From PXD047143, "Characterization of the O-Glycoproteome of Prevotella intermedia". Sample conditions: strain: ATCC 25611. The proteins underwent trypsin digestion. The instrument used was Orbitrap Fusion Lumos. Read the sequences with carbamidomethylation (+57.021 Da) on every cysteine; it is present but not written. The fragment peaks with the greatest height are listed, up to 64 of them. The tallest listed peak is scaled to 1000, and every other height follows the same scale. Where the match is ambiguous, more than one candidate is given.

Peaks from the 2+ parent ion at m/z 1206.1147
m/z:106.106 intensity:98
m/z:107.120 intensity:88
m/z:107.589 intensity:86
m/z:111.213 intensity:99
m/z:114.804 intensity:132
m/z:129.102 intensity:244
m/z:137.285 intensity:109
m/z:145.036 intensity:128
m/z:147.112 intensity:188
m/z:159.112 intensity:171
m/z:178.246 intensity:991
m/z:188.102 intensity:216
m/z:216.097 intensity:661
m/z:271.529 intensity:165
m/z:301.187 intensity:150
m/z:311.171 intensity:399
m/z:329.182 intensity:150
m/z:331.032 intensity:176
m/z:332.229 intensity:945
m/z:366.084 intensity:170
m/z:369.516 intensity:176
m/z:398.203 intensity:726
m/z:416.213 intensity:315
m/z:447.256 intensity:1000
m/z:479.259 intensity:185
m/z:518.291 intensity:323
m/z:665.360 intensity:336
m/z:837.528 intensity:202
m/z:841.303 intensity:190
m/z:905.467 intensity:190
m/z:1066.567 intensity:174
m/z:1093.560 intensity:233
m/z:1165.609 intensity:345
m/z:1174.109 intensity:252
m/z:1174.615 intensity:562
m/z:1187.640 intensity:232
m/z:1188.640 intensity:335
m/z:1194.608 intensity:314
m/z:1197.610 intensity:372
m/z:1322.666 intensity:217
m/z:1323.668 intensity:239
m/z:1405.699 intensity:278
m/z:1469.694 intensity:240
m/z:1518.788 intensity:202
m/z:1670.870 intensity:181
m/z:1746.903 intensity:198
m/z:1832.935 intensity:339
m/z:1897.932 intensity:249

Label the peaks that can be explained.
147.112  y_1 +K
332.229  y_3 +GK
447.256  y_4 +N[Deamidated]
518.291  y_5 +A
665.360  y_6 +F
1093.560  y_10
1194.608  y_11 +T
1322.666  y_12 +Q
1469.694  y_13 +M[Oxidation]
905.467  y_17++
216.097  b_2 +NT
329.182  b_3 +L
416.213  b_4 +S
129.102  y_1-H2O
1405.699  y_13-CH4SO
1518.788  y_14-CH4SO
1832.935  y_18-CH4SO
311.171  b_3-H2O
398.203  b_4-H2O
188.102  a_2
301.187  a_3
1174.109  p-CH4SO++
1174.615  p-CH4SO++ iso1
1323.668  y_12 iso1

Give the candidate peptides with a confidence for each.
NTLSVSGGLLM[Oxidation]QTNGKEFAN[Deamidated]GKK
Confidence: 0.99

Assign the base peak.
The peak at m/z 447.256 comes from y_4, that is, the last 4 residues (NGKK), charge 1+.

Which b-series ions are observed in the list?
b2, b3 and b4.

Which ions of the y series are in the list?
y1, y3, y4, y5, y6, y10, y11, y12, y13 and y17.

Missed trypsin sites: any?
Total missed: 2 (after K16 and K22).